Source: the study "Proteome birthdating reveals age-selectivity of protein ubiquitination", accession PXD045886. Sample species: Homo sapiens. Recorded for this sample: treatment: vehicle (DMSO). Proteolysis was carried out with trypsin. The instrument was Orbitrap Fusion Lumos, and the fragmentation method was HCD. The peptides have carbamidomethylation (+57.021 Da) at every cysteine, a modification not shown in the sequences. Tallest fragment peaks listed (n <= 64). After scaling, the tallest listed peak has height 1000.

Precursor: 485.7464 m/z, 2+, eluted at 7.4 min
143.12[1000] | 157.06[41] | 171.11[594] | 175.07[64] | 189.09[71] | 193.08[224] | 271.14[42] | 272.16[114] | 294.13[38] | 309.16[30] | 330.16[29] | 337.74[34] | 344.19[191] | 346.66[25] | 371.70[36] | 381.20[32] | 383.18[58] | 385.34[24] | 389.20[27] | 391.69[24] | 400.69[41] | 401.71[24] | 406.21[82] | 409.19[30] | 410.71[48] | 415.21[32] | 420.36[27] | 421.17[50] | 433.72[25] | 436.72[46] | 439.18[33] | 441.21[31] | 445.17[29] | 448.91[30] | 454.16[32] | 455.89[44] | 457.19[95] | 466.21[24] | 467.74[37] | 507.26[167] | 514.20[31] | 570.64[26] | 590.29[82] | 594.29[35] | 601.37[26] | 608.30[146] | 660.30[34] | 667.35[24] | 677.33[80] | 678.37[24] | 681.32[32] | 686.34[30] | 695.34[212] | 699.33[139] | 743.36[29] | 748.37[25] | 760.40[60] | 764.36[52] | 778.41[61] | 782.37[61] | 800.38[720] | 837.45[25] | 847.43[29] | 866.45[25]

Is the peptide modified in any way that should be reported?
Yes, the peptide bears a diglycine remnant of ubiquitin on K4.

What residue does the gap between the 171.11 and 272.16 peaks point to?
The residue matching the gap of 101.05 is threonine (T), residue mass 101.05.

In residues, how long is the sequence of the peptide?
Length: 8 residues.

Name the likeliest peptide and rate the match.
AVTK(gg)YTSS (confident, 99%)

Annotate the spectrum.
143.12 (a2), 171.11 (b2), 175.07 (y2-H2O), 189.09 (internal TS), 193.08 (y2), 272.16 (b3), 294.13 (y3), 344.19 (internal TK(gg)), 391.69 (y6-H2O++), 400.69 (y6++), 406.21 (internal K(gg)Y), 439.18 (y4-H2O), 457.19 (y4), 507.26 (internal TK(gg)Y), 594.29 (internal K(gg)YTS), 608.30 (internal TK(gg)YT), 681.32 (y5-H2O), 699.33 (y5), 760.40 (b6-H2O), 778.41 (b6), 782.37 (y6-H2O), 800.38 (y6), 847.43 (b7-H2O)

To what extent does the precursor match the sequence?
Calculated m/z 485.7456 implies an error of +1.6 ppm.

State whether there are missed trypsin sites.
No.

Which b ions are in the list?
b2, b3 and b6.

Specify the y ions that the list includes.
y2, y3, y4, y5 and y6.